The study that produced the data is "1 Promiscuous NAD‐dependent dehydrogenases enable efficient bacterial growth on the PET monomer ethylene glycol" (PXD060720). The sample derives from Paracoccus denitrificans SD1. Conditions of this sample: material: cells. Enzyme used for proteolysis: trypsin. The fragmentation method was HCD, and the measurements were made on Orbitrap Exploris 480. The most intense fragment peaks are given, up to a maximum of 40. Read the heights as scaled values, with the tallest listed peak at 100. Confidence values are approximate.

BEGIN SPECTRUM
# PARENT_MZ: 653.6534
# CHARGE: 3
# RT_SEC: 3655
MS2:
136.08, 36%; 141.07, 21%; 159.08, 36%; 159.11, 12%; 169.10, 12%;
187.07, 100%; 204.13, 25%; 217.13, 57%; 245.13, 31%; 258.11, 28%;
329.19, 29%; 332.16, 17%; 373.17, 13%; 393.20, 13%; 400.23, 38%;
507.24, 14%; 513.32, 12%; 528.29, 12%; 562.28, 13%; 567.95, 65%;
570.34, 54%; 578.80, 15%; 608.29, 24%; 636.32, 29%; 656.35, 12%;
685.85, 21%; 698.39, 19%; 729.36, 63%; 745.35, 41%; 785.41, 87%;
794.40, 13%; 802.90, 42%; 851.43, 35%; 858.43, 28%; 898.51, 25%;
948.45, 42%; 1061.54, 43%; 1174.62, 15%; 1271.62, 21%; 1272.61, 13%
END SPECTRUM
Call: GEAPFSVDANLLHTSSEGK
Confidence: very high
Theoretical neutral mass: 1957.9381 Da
Precursor mass error: +0.1 ppm
Explained intensity: 59%
Backbone bonds with an ion: 12 of 18
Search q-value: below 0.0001
Organism: Paracoccus denitrificans
Stretches of unproven order: G1-E2, A9-L11, S15-E17, G18-K19
Assignments:
187.07 b2+
567.95 y16+++
729.36 y14++
217.13 PF-CO internal
802.90 y15++
745.35 y7+
159.08 a2+
851.43 y16++
245.13 PF internal
636.32 y12++
258.11 b3+
858.43 y8+
204.13 y2+
608.29 y6+
685.85 y13++
1271.62 y12+
332.16 PFS internal
578.80 y11++
507.24 y5+
373.17 y7++
169.10 AP internal
Likely interfering peptide: RANSVQEYLISQGIAPGR, 3+, precursor 653.68. Ions: y3+ 329.19, y4+ 400.23, b5+ 528.29, y6+ 570.34, b6+ 656.35, y7+ 698.39, y9+ 898.51, b8+ 948.45, b9+ 1061.54, b10+ 1174.62